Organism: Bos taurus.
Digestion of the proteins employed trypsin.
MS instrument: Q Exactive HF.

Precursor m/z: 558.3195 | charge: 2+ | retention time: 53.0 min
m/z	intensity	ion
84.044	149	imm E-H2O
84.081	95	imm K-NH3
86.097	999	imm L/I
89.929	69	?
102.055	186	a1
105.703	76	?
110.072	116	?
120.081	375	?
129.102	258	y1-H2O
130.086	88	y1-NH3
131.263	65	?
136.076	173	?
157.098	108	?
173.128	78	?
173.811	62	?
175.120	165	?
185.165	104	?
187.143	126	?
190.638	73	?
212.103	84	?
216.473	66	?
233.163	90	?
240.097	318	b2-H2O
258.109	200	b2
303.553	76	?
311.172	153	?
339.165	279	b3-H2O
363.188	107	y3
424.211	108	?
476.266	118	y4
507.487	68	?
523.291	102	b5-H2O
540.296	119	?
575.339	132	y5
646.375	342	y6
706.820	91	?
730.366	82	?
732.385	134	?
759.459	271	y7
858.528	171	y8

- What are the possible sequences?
  EQVLAVLSEK (very strong, 99%)

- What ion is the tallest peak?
  The peak at m/z 86.097 comes from imm L/I, that is, the immonium ion of leucine or isoleucine.